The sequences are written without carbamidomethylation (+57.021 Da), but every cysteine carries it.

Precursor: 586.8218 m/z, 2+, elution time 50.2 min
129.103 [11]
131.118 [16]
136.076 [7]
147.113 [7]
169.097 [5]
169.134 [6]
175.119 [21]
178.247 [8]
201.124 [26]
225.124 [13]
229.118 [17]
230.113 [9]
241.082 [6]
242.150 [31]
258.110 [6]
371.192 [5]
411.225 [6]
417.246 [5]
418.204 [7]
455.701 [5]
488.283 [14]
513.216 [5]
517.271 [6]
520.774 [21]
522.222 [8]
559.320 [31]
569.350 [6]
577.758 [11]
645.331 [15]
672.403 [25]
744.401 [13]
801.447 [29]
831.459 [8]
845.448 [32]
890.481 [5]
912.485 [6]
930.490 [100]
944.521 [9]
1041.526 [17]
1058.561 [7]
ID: DLVTVQVGGER, strong
Elemental formula: C49H85N15O18
Calculated mass: 1171.6197 Da
Bonds covered: 7 of 10
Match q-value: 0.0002
Observed mass: 1171.629 Da
Order not fixed by the main ion series: D1-L2, G8-E10
Ions assigned:
- 175.119: y1
- 201.124: a2
- 229.118: b2
- 411.225: b4-H2O
- 418.204: y4
- 517.271: y5
- 645.331: y6
- 744.401: y7
- 845.448: y8
- 944.521: y9
Probably mixed in: IQEEIAALER (2+), giving b2 242.150, b3 371.192, y3 417.246, y4 488.283, y5 559.320, y6 672.403, y7 801.447, y8 930.490

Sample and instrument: Sample source (organism): Moorella thermoacetica ATCC 39073. Sample details: strain: ATCC 39073. Cleavage enzyme: trypsin. How were the spectra acquired? On Orbitrap Fusion Lumos, using HCD.